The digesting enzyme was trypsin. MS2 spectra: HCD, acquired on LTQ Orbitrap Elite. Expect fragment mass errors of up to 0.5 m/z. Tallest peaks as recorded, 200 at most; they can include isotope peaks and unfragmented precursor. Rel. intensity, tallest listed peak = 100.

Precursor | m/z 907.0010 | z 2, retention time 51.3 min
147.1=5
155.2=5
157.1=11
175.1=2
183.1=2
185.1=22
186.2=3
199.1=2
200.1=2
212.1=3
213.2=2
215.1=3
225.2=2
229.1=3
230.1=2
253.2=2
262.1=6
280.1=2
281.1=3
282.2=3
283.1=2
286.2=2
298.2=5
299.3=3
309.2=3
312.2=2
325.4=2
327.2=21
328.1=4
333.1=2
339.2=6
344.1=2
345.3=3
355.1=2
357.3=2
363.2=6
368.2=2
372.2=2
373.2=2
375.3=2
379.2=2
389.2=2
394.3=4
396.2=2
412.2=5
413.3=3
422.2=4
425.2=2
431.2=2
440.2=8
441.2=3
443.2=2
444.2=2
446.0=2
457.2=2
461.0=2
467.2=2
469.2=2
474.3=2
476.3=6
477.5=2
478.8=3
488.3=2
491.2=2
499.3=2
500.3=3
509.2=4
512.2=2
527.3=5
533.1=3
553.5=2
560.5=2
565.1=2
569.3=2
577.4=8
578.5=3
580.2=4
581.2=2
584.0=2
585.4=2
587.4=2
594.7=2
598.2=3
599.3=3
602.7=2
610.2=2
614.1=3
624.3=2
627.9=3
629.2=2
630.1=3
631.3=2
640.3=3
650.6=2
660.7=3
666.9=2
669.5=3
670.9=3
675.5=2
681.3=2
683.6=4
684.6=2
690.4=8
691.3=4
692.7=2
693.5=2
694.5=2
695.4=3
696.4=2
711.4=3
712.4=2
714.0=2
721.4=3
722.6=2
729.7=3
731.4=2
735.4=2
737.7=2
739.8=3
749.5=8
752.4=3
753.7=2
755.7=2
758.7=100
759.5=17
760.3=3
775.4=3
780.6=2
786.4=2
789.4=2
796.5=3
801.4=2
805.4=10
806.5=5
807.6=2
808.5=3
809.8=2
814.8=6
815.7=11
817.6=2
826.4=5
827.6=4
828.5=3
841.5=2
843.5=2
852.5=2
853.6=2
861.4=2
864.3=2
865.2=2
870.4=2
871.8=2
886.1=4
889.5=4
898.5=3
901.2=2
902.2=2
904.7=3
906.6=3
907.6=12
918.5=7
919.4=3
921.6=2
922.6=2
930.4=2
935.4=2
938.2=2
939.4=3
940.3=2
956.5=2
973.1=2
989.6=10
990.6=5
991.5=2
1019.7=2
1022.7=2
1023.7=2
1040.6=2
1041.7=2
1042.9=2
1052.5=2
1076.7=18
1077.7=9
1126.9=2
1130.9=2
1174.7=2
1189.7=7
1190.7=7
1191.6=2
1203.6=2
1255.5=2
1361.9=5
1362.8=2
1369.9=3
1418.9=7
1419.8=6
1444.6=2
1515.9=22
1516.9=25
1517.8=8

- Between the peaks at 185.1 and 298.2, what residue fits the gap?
  Between the peaks lies a gap of 113.1, matching leucine or isoleucine (L/I), for which the residue mass is 113.1.

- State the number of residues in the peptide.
  18 residues long.

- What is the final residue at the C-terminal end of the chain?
  K, lysine.

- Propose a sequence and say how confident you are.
  ALIPGGDLSALDLTLTDK
Estimated probability: 99%

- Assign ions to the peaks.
  y1 147.1 | a2 157.1 | b2 185.1 | y2 262.1 | b3 298.2 | y3 363.2 | y4 476.3 | y5 577.4 | y5 isotope 578.5 | y6 690.4 | y6 isotope 691.3 | y15-H2O++ 749.5 | y15++ 758.7 | y7 805.4 | y8 918.5 | y8 isotope 919.4 | y9 989.6 | y10 1076.7 | y10 isotope 1077.7 | y11 1189.7 | y14 1418.9 | y14 isotope 1419.8 | y15 1515.9 | y15 isotope 1516.9

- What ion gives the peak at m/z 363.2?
  m/z 363.2 is y3: the last 3 residues (TDK), charge 1+.